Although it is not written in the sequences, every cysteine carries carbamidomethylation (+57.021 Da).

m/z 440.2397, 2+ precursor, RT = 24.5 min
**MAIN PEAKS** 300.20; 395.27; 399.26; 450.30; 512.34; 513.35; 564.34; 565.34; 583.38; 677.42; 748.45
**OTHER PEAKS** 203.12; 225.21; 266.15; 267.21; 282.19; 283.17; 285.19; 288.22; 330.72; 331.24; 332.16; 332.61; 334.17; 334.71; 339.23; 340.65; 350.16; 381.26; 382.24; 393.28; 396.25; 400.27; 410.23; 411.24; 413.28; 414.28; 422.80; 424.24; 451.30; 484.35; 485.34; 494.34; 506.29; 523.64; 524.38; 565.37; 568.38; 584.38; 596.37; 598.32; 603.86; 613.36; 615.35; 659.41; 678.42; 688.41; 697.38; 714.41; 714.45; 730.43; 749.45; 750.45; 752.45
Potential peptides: {"MAINGKVF": "99%"}
Monoisotopic mass: 878.4684 Da | Error: -4.0 ppm | Explained intensity: 44% | Bond coverage: 7 of 7 | From protein: Membrane-associated progesterone receptor component 1 (PGRMC1, O00264) | Residues: 91-98 | Organism: Homo sapiens | Precursor neutral mass: 878.465 Da | Stretches of unproven order: none
Marked peaks:
mz,ion
203.12,b2
288.22,a3
339.23,y6(2+)
393.28,y3
413.28,b4-NH3
450.30,y4
451.30,y4 isotope
564.34,y5
565.34,y5 isotope
598.32,b6-NH3
615.35,b6
659.41,y6-H2O
677.42,y6
678.42,y6 isotope
697.38,b7-NH3
714.41,b7
730.43,y7-H2O
748.45,y7
749.45,y7 isotope

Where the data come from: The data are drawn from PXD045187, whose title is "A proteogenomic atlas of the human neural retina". Sample from Homo sapiens. The sample: material: neural retina; clinical group: healthy (no visual impairment). The protein sample was treated with chymotrypsin for digestion. Measurements were performed with timsTOF Pro 2 as the instrument. The fragment scans are low resolution (about ±0.5 m/z).